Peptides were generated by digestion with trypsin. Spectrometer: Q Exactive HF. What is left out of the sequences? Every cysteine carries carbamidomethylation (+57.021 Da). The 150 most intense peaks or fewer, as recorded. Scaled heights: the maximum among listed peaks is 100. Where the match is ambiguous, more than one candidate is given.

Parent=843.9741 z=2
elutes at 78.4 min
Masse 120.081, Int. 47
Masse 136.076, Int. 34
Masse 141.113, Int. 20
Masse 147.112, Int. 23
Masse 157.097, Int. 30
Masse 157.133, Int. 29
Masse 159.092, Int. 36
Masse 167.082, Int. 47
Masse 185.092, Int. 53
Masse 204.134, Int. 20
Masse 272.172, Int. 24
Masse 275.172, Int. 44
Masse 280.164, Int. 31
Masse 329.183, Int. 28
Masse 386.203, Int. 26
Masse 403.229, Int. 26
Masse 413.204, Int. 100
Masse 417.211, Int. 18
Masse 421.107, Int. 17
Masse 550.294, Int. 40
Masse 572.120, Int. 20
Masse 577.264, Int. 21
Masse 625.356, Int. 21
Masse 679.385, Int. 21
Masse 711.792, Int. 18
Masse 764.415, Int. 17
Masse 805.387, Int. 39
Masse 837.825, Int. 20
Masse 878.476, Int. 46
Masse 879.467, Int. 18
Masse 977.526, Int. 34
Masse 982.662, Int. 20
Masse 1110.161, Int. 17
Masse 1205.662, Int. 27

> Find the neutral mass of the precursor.
1685.934 Da, i.e. (m/z − 1.00728) × 2.

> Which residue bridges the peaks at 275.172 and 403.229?
For a gap of 128.057, the match is glutamine (Q), with residue mass 128.059.

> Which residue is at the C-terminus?
K, lysine.

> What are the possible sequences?
ALPSLDLVNTIFQAGK
Confidence: 0.99

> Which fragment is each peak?
y1 at 147.11; y2 at 204.13; y3 at 275.17; y4 at 403.23; y5 at 550.29; y7 at 764.42; y8 at 878.48; y9 at 977.53; y11 at 1205.66; y4-NH3 at 386.20; a2 at 157.13; internal NTI at 329.18; internal PSLD at 413.20; internal PSLDLV at 625.36; immonium F at 120.08